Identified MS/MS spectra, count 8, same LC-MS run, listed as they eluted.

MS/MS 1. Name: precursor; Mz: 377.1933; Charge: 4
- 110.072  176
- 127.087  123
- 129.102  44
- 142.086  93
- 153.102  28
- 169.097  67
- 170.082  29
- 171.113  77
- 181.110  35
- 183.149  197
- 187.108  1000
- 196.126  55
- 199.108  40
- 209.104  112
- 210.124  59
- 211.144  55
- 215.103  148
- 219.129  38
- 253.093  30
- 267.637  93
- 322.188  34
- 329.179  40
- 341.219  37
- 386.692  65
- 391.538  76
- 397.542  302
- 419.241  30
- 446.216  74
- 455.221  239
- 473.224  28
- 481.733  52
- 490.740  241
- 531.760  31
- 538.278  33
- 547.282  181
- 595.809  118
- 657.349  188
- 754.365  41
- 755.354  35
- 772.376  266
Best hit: DVTPIAHN[+0.9840]GCRPPK, probability 0.90
Annotation:
341.219: y(3)
171.113: y(3)²⁺
657.349: y(6)
329.179: y(6)²⁺
772.376: y(7)
386.692: y(7)²⁺
455.221: y(8)²⁺
490.740: y(9)²⁺
547.282: y(10)²⁺
595.809: y(11)²⁺
397.542: y(11)³⁺
215.103: b(2)
129.102: y(1)-H2O
755.354: y(7)-NH3
187.108: a(2)
181.110: internal-AH-CO
183.149: internal-PI-CO
199.108: internal-TP
209.104: internal-AH
211.144: internal-PI
253.093: internal-HN[+0.9840]
322.188: internal-IAH
419.241: internal-PIAH
110.072: imm H

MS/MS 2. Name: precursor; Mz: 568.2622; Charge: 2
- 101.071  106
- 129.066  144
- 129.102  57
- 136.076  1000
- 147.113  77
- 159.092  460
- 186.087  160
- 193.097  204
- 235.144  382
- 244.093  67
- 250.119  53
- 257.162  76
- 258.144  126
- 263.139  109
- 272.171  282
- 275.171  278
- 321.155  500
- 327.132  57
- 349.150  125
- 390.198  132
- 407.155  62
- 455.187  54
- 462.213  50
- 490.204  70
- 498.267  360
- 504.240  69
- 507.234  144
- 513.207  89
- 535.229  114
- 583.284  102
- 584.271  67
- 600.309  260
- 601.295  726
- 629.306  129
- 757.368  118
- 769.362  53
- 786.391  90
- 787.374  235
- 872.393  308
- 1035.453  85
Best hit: AGGYWPNN(deam)QK, probability 0.98
Formula: C51H70N14O16
Intensity explained: 64%
Bond coverage: 8 of 9
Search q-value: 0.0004
Annotation:
147.113: y(1)
275.171: y(2)
390.198: y(3)
504.240: y(4)
601.295: y(5)
787.374: y(6)
129.066: b(2)
186.087: b(3)
349.150: b(4)
535.229: b(5)
129.102: y(1)-H2O
257.162: y(2)-H2O
258.144: y(2)-NH3
584.271: y(5)-NH3
101.071: a(2)
321.155: a(4)
507.234: a(5)
244.093: internal-N(deam)Q
327.132: internal-PNN(deam)
455.187: internal-PNN(deam)Q
513.207: internal-WPNN(deam)
136.076: imm Y
159.092: imm W

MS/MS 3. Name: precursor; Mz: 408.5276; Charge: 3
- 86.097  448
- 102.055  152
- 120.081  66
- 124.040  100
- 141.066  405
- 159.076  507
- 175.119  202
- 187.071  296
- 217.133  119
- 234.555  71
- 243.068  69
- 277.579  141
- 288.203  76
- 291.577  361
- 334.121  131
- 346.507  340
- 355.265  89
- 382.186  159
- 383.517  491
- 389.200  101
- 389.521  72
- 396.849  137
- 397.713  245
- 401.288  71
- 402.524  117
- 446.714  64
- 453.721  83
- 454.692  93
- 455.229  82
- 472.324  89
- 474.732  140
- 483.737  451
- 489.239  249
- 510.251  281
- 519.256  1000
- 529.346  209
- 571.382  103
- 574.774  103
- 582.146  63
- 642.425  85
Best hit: GEAGDNIGALLR and a calcium ion in place of two protons (+37.947 Da), position not fixed by the fragments, probability 0.90
Annotation:
175.119: y(1)
288.203: y(2)
401.288: y(3)
472.324: y(4)
529.346: y(5)
642.425: y(6)
455.229: y(8)²⁺
483.737: y(9)²⁺
519.256: y(10)²⁺
346.507: y(10)³⁺
389.521: y(11)³⁺
187.071: b(2)
582.146: b(6)
446.714: y(8)-NH3²⁺
474.732: y(9)-H2O²⁺
510.251: y(10)-H2O²⁺
574.774: y(11)-H2O²⁺
159.076: a(2)
402.524: precursor-H2O³⁺
86.097: imm L/I
102.055: imm E

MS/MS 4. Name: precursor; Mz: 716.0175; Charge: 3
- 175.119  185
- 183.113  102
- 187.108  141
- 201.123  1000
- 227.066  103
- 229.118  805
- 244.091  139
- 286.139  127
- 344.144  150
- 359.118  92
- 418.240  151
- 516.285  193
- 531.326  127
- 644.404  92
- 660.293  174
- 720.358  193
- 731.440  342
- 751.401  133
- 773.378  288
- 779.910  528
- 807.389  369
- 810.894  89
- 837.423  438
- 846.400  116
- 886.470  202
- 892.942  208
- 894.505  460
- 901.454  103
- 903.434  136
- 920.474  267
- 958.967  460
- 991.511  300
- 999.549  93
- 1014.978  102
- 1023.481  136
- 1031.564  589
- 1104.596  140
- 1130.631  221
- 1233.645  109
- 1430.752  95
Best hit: VEDQDGAGGWVHYSLLSGVR isolated at M+1, probability 0.99
Formula: C94H141N27O31
Intensity explained: 70%
Bond coverage: 15 of 19
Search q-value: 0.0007
Annotation:
175.119: y(1)
418.240: y(4)
531.326: y(5)
644.404: y(6)
731.440: y(7)
894.505: y(8)
1031.564: y(9)
516.285: y(9)²⁺
1130.631: y(10)
1430.752: y(13)
751.401: y(14)²⁺
779.910: y(15)²⁺
837.423: y(16)²⁺
901.454: y(17)²⁺
958.967: y(18)²⁺
1023.481: y(19)²⁺
229.118: b(2)
344.144: b(3)
892.942: y(17)-NH3²⁺
1014.978: y(19)-NH3²⁺
201.123: a(2)
244.091: internal-DQ
359.118: internal-DQD

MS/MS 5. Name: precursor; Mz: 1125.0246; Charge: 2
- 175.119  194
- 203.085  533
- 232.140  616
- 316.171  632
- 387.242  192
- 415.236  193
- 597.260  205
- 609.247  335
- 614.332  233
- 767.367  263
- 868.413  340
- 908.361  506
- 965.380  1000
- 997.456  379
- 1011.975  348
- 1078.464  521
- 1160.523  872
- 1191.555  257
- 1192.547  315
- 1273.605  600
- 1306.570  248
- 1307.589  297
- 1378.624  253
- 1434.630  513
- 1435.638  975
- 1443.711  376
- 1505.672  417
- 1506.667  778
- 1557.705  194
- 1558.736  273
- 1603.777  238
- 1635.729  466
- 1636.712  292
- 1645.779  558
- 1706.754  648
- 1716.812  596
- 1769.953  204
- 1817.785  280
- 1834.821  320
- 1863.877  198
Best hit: MALVQAEAGADILGPSDMMDGR isolated at M+1, probability 0.99
Formula: C92H154N26O33S3
Intensity explained: 49%
Bond coverage: 14 of 21
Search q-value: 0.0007
Annotation:
175.119: y(1)
232.140: y(2)
609.247: y(5)
908.361: y(8)
965.380: y(9)
1078.464: y(10)
1191.555: y(11)
1306.570: y(12)
1434.630: y(14)
1505.672: y(15)
203.085: b(2)
316.171: b(3)
415.236: b(4)
614.332: b(6)
387.242: a(4)
1435.638: y(14) M+1
1506.667: y(15) M+1

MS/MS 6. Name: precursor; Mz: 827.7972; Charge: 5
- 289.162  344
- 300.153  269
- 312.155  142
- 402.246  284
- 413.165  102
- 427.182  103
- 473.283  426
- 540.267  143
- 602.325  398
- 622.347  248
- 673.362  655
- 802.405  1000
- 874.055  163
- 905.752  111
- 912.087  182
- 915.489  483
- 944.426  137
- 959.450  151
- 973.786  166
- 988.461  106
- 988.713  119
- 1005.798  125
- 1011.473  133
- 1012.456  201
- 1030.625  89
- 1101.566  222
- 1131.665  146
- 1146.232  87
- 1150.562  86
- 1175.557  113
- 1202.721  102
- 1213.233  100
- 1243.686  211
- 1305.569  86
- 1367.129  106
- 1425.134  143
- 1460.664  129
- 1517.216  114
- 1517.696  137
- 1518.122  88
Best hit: AIDPVDSPDDHVIDTPHTADRNETYGSLWIEAEALGGR isolated at M+2, probability 0.90
Formula: C178H270N50O64
Intensity explained: 56%
Bond coverage: 10 of 37
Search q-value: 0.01
Annotation:
289.162: y(3)
402.246: y(4)
473.283: y(5)
602.325: y(6)
673.362: y(7)
802.405: y(8)
915.489: y(9)
1101.566: y(10)
1213.233: y(33)³⁺
300.153: b(3)
1011.473: b(28)³⁺
312.155: internal-DPV
427.182: internal-DPVD

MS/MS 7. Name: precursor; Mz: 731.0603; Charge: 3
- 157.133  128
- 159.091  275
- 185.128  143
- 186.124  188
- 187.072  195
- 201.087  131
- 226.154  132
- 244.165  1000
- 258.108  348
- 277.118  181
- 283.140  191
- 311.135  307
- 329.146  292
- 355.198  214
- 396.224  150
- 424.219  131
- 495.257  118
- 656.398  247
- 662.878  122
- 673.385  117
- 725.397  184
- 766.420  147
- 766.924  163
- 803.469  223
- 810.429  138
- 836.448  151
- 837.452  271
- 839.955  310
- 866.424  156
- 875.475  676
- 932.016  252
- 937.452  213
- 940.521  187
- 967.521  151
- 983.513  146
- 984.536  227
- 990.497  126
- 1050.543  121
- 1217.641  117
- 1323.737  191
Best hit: EGAAIAFAHGLNVHFGLIEPK, probability 0.99
Formula: C102H155N27O27
Intensity explained: 62%
Bond coverage: 11 of 20
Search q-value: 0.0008
Annotation:
244.165: y(2)
656.398: y(6)
803.469: y(7)
940.521: y(8)
1323.737: y(12)
766.420: y(14)²⁺
839.955: y(15)²⁺
875.475: y(16)²⁺
932.016: y(17)²⁺
187.072: b(2)
258.108: b(3)
329.146: b(4)
226.154: y(2)-H2O
355.198: y(3)-H2O
311.135: b(4)-H2O
424.219: b(5)-H2O
495.257: b(6)-H2O
157.133: internal-AI-CO
185.128: internal-AI
766.924: y(14)²⁺ M+1

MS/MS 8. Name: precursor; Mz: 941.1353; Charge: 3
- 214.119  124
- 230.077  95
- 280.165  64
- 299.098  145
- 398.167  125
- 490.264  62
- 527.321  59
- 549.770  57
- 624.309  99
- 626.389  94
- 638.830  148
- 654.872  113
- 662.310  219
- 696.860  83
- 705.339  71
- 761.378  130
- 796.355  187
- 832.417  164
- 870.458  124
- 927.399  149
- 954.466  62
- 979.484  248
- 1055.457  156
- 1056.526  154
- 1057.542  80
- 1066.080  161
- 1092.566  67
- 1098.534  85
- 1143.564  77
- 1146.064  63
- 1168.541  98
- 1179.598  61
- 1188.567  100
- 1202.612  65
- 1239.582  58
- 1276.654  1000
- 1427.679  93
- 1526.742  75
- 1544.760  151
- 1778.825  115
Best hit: KGEIVVDEWSQSSVPSIFAVGDVTDR isolated at M+1, probability 0.90
Formula: C124H194N32O43
Intensity explained: 57%
Bond coverage: 13 of 25
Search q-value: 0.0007
Annotation:
490.264: y(4)
662.310: y(6)
761.378: y(7)
832.417: y(8)
979.484: y(9)
1092.566: y(10)
1179.598: y(11)
1276.654: y(12)
638.830: y(12)²⁺
527.321: b(5)
626.389: b(6)
870.458: b(8)
1056.526: b(9)
1143.564: b(10)
1544.760: b(14)
1188.567: y(22)-NH3²⁺
1427.679: b(13)-H2O
1526.742: b(14)-H2O

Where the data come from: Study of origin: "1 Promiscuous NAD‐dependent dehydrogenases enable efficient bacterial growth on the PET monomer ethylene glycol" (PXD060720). Organism of origin: Paracoccus denitrificans SD1. The sample: material: cells. The protease here was trypsin. The spectra come from Orbitrap Exploris 480, and fragmentation was by HCD.